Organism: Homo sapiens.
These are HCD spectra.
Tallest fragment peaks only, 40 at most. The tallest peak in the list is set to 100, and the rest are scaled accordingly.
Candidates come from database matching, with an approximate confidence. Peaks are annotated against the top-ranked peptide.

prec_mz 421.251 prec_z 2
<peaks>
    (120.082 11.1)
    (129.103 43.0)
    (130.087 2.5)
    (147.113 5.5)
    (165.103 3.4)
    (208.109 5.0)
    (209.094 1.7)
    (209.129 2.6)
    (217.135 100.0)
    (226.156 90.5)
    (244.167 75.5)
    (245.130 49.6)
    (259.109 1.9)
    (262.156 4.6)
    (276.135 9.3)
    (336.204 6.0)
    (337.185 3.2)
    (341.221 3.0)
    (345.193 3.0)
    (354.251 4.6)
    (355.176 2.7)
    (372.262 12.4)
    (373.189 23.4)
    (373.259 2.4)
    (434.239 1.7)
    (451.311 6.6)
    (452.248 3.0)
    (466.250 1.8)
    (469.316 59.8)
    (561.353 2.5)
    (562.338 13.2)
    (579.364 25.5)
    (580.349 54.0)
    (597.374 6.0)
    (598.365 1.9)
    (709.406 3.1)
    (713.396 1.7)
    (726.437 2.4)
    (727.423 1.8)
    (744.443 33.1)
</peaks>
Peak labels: [(120.082, "Imm-F"), (129.103, "y1-H2O"), (130.087, "y1-NH3"), (147.113, "y1"), (217.135, "a2"), (226.156, "y2-H2O"), (244.167, "y2"), (245.130, "b2"), (276.135, "internal-FQ"), (345.193, "a3"), (354.251, "y3-H2O"), (355.176, "b3-H2O"), (372.262, "y3"), (373.189, "b3"), (469.316, "y4"), (580.349, "y5-NH3"), (597.374, "y5"), (727.423, "y6-NH3"), (744.443, "y6")]
Top candidate: PFQPKPK - 0.99
Precursor neutral mass: 840.487 Da